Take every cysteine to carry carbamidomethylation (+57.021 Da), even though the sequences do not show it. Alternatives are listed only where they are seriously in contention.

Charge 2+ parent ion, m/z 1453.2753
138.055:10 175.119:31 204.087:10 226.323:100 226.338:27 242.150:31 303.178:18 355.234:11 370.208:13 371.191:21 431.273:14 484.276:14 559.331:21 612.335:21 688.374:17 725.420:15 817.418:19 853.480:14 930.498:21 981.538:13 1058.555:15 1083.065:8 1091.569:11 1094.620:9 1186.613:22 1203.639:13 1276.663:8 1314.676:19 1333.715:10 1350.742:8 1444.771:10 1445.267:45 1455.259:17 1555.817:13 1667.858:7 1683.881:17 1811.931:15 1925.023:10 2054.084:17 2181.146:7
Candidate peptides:
#1 LQLEQIQQLQQQLQQQLEEQKQR	99%
Mass error: -2.0 ppm; Source protein: Protein bassoon (Bsn, O88778); Location: 2444-2466; Taxon: Rattus norvegicus; Precursor neutral mass: 2904.536 Da
Fragment annotation:
- y1, 175.119
- b2, 242.150
- y2, 303.178
- b3, 355.234
- QIQ internal, 370.208
- QLE internal, 371.191
- y3, 431.273
- b4, 484.276
- y4, 559.331
- b5, 612.335
- y5, 688.374
- b6, 725.420
- y6, 817.418
- b7, 853.480
- y7, 930.498
- b8, 981.538
- y8, 1058.555
- b9, 1094.620
- y9, 1186.613
- y10, 1314.676
- b11-17, 1333.715
- b11, 1350.742
- precursor-17^2, 1444.771
- y12, 1555.817
- y13, 1683.881
- y14, 1811.931
- y15, 1925.023
- y17, 2181.146

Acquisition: The sample was obtained from Rattus norvegicus. Recorded for this sample: strain: Brown Norway; material: visual cortex; treatment: orchiectomy. The enzyme used for digestion was trypsin. Spectra were acquired on Orbitrap Exploris 480.